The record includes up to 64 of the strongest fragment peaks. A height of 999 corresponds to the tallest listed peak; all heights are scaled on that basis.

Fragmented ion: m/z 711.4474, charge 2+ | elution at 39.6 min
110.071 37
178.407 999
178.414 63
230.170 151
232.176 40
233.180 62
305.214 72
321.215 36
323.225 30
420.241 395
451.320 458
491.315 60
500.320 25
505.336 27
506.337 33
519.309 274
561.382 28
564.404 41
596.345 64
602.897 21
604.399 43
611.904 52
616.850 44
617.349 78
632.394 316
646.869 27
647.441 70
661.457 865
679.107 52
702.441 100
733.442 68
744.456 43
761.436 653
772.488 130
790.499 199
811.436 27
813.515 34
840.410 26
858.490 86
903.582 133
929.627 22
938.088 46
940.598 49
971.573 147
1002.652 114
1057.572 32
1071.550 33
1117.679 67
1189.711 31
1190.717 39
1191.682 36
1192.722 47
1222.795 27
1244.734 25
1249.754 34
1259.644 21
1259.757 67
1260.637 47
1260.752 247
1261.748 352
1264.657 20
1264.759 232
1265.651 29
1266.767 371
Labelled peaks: y1 451.320; y2 564.404; y3 661.457; y4 790.499; y5 903.582; y6 1002.652; b1 420.241; b2 519.309; b3 632.394; b4 761.436; b5 858.490; b6 971.573; y4-H2O 772.488; a2 491.315; a3 604.399; a4 733.442; p-H2O 2+ 702.441; whole tag 305.214
Assignment: (tmtpro)-DVIEPIK(tmtpro)
Confidence: 99%
Mods: a TMTpro tag on the N-terminus and a TMTpro tag on K7 | Molecular formula: C53[13C]14H114N10[15N]4O18 | Share of listed intensity explained: 51% | Protein match: Methylenetetrahydrofolate reductase (NADPH) (MTHFR, P42898) | Protein positions: 282-288 | Taxon: Homo sapiens

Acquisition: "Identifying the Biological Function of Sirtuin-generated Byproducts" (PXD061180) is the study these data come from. In terms of species, the sample is from Homo sapiens. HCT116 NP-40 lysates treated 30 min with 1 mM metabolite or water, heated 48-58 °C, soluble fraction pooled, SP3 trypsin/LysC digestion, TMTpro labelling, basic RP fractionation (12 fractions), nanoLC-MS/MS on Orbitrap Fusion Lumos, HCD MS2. Sample conditions: strain: HCT116; material: cell lysate; extract: soluble fraction after 48-58 °C heat gradient; multiplexed treatments: water control, O-acetyl-ADP-ribose, ADP-ribose, nicotinamide, NAD, AMP (1 mM each). The digesting enzyme was trypsin. Fragmentation was carried out by HCD, with Orbitrap Fusion Lumos as the instrument.